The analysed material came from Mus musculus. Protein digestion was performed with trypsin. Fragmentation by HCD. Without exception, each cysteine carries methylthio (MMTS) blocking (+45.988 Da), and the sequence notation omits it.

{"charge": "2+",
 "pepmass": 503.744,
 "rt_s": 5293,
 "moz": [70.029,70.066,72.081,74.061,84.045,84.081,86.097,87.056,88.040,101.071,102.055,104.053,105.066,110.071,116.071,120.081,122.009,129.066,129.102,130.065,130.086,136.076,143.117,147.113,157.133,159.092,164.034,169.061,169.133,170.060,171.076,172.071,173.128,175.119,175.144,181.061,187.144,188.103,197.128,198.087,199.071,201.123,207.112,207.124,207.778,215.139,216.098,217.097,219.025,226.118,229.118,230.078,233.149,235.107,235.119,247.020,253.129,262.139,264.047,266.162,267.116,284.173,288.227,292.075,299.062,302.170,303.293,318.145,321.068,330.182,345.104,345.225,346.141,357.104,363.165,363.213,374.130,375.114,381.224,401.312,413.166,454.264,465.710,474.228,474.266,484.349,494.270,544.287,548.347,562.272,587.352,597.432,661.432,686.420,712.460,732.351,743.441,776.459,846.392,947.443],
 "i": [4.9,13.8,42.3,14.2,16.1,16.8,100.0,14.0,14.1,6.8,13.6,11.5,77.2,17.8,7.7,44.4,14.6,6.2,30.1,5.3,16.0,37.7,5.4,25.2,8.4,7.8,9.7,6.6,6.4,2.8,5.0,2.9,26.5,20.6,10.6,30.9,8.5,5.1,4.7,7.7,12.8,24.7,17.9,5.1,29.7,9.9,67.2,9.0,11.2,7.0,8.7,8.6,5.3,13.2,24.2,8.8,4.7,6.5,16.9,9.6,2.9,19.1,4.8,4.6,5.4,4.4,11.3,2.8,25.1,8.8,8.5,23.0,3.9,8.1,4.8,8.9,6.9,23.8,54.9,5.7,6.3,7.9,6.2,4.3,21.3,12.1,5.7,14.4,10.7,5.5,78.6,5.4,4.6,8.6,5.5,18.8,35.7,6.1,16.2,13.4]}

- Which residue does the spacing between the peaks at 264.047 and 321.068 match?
  For a gap of 57.021, the match is glycine (G), with residue mass 57.021.

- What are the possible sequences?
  {"CNGVLEGIR": 0.99}

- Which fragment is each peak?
  imm. V 72.081, imm. E-H2O 84.045, imm. L/I 86.097, imm. N 87.056, imm. E 102.055, a1 122.009, y1 175.119, b2-NH3 247.020, b2 264.047, b3 321.068, y3 345.225, y4 474.266, y5 587.352, y6 686.420, y7 743.441
Likely also present: SQFSLTNGMYPHK [z=3] - y1 147.113, b2 216.098, y2 284.173, b3 363.165, y3 381.224, y4 544.287, y6 732.351, y7 846.392, y8 947.443